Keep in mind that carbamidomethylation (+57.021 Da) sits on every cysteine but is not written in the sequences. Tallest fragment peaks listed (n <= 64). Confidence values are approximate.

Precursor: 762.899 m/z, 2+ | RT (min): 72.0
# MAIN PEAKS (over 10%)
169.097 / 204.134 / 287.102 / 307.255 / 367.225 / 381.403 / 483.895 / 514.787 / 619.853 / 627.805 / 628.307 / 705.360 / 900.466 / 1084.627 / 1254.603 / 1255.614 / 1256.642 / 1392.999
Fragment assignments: 204.134 -> y2+, 287.102 -> b3+, 514.787 -> y9++, 619.853 -> y11++, 705.360 -> b7-NH3+, 900.466 -> y8+
Match: DGNPIKPEEIEVGK (0.90)
Modifications: none | Elemental formula: C66H109N17O24 | Calculated monoisotopic mass: 1523.7831 Da | Explained intensity: 29% | Source protein: Rieske-I iron sulfur protein (soxF, O66599) | Measured neutral mass: 1523.783 Da

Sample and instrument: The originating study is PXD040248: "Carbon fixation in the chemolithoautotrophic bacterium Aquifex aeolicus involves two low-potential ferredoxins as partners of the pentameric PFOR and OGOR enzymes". The sample was prepared from Aquifex aeolicus. Experimental condition: strain: VF5; material: cells; medium: SME mineral medium with H2/CO2 and thiosulfate; time: late exponential phase; extract: soluble fraction. Protein digestion was performed with trypsin. Instrument used: Q Exactive. Fragmentation used: HCD.